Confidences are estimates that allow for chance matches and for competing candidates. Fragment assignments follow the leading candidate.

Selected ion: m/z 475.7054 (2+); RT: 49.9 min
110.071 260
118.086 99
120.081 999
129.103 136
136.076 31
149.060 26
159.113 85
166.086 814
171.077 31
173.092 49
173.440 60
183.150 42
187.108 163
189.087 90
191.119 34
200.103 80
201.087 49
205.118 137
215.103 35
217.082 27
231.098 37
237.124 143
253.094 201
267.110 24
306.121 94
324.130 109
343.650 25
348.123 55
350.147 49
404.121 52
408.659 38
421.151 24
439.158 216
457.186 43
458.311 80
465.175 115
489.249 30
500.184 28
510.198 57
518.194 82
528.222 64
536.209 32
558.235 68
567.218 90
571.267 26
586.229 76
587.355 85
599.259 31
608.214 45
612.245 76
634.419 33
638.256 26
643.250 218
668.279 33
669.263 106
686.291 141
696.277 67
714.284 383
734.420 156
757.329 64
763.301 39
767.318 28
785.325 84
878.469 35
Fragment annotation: y1 = 166.086, y2 = 237.124, b3 = 324.130, b4 = 439.158, b5 = 586.229, b6 = 643.250, b7 = 714.284, b8 = 785.325, b3-H2O = 306.121, b4-H2O = 421.151, b7-H2O = 696.277, b8-H2O = 767.318, a5 = 558.235, a7 = 686.291, a8 = 757.329, int GAA = 200.103, int HD = 253.094, int EH = 267.110, int HDFG = 457.186, Imm-H = 110.071, Imm-F = 120.081
Possible sequences:
* GEHDFGAAF 99%
Mods: none
Calculated monoisotopic mass: 949.3930 Da
Mass error: +3.4 ppm
Explained intensity: 61%
Cleavages seen: 6 of 8
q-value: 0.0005
Taxon: Homo sapiens
Observed mass: 949.396 Da
Stretches of unproven order: G1-H3

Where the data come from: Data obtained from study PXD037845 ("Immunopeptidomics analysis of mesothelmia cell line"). The sample was sourced from Homo sapiens. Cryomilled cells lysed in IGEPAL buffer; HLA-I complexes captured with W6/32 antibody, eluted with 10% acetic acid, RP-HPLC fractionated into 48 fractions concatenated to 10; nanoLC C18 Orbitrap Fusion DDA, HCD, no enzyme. Prep note: protease digestion skipped. The experiment used Orbitrap Fusion as its mass spectrometer.